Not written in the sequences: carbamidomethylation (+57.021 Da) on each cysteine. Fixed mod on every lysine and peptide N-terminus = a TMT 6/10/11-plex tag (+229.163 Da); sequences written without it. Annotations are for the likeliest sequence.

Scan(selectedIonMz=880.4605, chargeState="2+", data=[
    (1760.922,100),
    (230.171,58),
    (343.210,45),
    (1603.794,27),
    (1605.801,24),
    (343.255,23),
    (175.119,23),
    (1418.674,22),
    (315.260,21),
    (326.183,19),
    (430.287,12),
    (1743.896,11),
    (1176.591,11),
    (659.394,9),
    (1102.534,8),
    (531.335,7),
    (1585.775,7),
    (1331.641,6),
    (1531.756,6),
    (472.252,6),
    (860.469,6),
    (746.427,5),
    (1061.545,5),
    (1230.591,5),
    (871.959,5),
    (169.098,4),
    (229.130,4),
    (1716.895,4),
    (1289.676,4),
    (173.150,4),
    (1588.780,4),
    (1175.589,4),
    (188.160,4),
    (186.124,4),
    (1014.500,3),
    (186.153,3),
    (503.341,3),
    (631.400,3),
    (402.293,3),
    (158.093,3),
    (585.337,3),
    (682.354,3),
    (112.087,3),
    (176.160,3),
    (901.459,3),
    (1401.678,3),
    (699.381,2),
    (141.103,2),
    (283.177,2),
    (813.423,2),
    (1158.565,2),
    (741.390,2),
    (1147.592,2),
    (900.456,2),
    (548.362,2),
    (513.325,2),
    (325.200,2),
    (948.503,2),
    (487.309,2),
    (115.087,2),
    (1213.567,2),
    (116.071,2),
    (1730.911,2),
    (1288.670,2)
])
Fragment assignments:
| m/z | ion |
|---|---|
| 175.119 | y1 +R |
| 343.210 | y3 +PA |
| 472.252 | y4 +E |
| 585.337 | y5 +I |
| 699.381 | y6 +N |
| 813.423 | y7 +N |
| 900.456 | y8 +S |
| 1014.500 | y9 +N |
| 343.255 | b1 +L |
| 430.287 | b2 +S |
| 531.335 | b3 +T |
| 659.394 | b4 +Q |
| 746.427 | b5 +S |
| 860.469 | b6 +N |
| 1061.545 | b8 +SN |
| 1175.589 | b9 +N |
| 1288.670 | b10 +I |
| 158.093 | y1-NH3 |
| 229.130 | y2-NH3 |
| 325.200 | y3-H2O |
| 326.183 | y3-NH3 |
| 682.354 | y6-NH3 |
| 513.325 | b3-H2O |
| 1158.565 | b9-NH3 |
| 315.260 | a1 |
| 402.293 | a2 |
| 503.341 | a3 |
| 631.400 | a4 |
| 1147.592 | a9 |
| 141.103 | int PA-CO |
| 169.098 | int PA |
| 112.087 | imm. R-NH3 |
| 230.171 | whole tag |
Top hit: LSTQSNSNNIEPAR
Conf.: 99%
Not ruled out: none in contention
Formula: C69[13C]4H123N22[15N]O27
Error: +0.1 ppm
Bond coverage: 12 of 13
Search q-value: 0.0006
Protein: E3 ubiquitin-protein ligase TRIP12 (TRIP12, Q14669)
Residues: 1053-1066
Organism: Homo sapiens
Neutral mass: 1758.906 Da
Residues the ladder does not order: P12-A13

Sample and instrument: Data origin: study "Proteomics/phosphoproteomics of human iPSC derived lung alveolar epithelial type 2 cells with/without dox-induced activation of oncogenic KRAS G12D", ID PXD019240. The sample analysed here came from Homo sapiens. Sample details: strain: iPSC line with NKX2-1 GFP and SFTPC tdTomato reporters; material: iPSC-derived alveolar epithelial type 2 cells; genotype: doxycycline-inducible KRAS G12D in AAVS1; extract: whole proteome; tmt mix: doxycycline vs vehicle. enzyme=trypsin. The instrument in this experiment was Q Exactive HF-X. Fragment m/z values are singly charged equivalents where a charge could be assigned, and as recorded otherwise.